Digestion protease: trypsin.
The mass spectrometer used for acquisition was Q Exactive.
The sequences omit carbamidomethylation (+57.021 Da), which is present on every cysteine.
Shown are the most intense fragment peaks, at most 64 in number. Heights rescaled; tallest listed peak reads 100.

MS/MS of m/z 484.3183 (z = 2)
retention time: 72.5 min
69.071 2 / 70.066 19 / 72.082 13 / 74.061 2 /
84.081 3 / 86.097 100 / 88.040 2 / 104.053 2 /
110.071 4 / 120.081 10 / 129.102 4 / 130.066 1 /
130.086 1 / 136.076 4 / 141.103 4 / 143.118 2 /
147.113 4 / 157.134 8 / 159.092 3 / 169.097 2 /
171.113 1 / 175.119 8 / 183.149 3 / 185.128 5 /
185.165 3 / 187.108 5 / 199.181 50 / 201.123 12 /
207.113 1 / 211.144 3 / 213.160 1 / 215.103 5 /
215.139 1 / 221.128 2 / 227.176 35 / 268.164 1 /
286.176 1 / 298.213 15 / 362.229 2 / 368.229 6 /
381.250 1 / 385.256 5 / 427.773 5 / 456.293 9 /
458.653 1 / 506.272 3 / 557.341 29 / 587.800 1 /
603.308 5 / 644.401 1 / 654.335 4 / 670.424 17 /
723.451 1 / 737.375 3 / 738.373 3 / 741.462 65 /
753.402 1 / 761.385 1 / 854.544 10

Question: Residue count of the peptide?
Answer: Its length is 9 residues.

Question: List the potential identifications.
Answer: ILALTAPLR
Confidence: almost certain

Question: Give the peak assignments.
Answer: 70.066 Imm-P, 74.061 Imm-T, 86.097 Imm-L/I, 141.103 int AP-28, 157.134 int LA-28, 169.097 int AP, 175.119 y(1), 183.149 int PL-28, 185.128 int LA, 199.181 a(2), 211.144 int PL, 215.139 int LT, 227.176 b(2), 268.164 int ALT-18, 286.176 int ALT, 298.213 b(3), 362.229 y(7)-18^2, 368.229 y(3)-17, 385.256 y(3), 427.773 y(8)^2, 456.293 y(4), 557.341 y(5), 670.424 y(6), 723.451 y(7)-18, 741.462 y(7), 854.544 y(8)

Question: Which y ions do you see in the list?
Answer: y1, y3, y4, y5, y6, y7 and y8.

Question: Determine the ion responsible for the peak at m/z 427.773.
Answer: What appears at m/z 427.773 is y(8)^2, namely the last 8 residues (LALTAPLR), charge 2+.

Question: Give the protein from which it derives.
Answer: Alpha/beta hydrolase (F7D13_09965, A0ABX6EHS7, Methylocystis rosea), residues 25 to 33.

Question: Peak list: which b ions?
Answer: b2 and b3.